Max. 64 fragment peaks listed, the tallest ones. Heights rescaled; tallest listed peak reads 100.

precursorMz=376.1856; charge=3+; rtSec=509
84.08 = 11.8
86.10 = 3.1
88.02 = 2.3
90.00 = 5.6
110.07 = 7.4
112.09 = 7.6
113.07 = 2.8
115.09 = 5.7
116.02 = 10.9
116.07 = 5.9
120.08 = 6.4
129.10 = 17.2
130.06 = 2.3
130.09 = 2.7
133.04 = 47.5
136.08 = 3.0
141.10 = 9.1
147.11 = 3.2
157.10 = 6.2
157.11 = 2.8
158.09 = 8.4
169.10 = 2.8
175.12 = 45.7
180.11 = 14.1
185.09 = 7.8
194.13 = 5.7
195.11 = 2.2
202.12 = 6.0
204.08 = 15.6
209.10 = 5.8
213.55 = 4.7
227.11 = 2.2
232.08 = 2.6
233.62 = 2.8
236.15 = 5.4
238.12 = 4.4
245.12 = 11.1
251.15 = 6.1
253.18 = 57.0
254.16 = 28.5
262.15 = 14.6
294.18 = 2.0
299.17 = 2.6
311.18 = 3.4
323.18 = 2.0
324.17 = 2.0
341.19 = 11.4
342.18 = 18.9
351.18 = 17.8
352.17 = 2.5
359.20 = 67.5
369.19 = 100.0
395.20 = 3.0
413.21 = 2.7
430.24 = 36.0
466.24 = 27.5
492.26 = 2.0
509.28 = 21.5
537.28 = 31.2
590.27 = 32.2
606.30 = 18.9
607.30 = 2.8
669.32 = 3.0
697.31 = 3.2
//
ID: RPDPAC(+57.02)APSR, very high, 99%
PTMs: carbamidomethylation on C6
Chemical formula: C45H75N17O15S
Calculated mass: 1125.5349 Da
Error: +0.0 ppm
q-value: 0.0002
Protein: Branched-chain-amino-acid aminotransferase (ilvE, A0A1I7MYP2)
Residues: 149-158
Observed mass: 1125.535 Da
Residues whose order the peaks leave open: R1-P2
Peak identities: 112.09 -> Imm-R-17, 133.04 -> Imm-C(cam), 141.10 -> internal PA-28, 157.10 -> internal PS-28, 157.11 -> y1-18, 158.09 -> y1-17, 169.10 -> internal PA, 175.12 -> y1, 180.11 -> y3(2+), 185.09 -> internal PS, 204.08 -> internal AC(+57.02)-28, 232.08 -> internal AC(+57.02), 233.62 -> b4(2+), 236.15 -> b2-18, 245.12 -> y2-17, 254.16 -> b2, 262.15 -> y2, 341.19 -> a3, 342.18 -> y3-17, 351.18 -> b3-18, 359.20 -> y3, 369.19 -> b3, 413.21 -> y4-17, 430.24 -> y4, 466.24 -> b4, 509.28 -> a5, 537.28 -> b5, 590.27 -> y5, 697.31 -> b6

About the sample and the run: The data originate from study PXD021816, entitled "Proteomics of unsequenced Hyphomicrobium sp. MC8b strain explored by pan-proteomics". Biological source: Hyphomicrobium sp. MC8b. Recorded for this sample: strain: MC8b; material: cells; medium: mineral minimal medium; time: exponential phase; genome: PRJEB40967. Protease used: trypsin. Note that the instrument was Q Exactive HF.